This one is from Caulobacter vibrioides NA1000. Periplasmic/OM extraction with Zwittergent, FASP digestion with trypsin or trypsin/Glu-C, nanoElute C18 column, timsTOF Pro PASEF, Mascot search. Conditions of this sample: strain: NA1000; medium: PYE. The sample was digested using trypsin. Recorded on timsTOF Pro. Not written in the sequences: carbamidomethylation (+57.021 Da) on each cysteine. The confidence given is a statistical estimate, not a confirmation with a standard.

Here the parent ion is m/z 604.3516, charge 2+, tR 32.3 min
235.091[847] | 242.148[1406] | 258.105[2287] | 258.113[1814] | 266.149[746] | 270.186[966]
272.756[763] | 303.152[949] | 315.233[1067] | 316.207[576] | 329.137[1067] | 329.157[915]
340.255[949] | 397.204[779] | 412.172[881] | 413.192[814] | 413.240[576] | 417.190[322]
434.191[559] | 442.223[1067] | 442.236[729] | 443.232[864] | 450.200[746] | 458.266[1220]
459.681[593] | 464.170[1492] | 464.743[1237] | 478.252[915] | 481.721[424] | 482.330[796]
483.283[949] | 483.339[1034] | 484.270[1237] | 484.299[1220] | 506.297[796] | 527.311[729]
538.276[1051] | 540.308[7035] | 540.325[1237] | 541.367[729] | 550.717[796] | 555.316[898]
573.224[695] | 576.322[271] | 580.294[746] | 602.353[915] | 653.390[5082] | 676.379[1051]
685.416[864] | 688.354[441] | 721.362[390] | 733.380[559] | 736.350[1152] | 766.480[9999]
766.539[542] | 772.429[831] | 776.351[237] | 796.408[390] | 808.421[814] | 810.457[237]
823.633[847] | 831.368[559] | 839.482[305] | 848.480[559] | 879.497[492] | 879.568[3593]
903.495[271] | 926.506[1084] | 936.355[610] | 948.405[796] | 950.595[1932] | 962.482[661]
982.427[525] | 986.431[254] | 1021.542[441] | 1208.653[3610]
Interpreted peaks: 483.283 y5 | 540.308 y6 +G | 653.390 y7 +I | 766.480 y8 +L | 879.568 y9 +I | 950.595 y10 +A | 258.105 b3 +ADA | 329.137 b4 +A | 442.236 b5 +I | 555.316 b6 +L | 527.311 a6 | 266.149 internal PAP | 340.255 internal ILI
Potential peptides:
* ADAAILIGPAPAK | 99%
PTMs: none
Formula: C55H94N14O16
Cleavages seen: 6 of 12
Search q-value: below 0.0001
Source protein: Methylcrotonyl-CoA carboxylase biotin-containing subunit (CCNA_02250, A0A0H3C9X8)
Organism: Caulobacter vibrioides
Observed mass: 1206.689 Da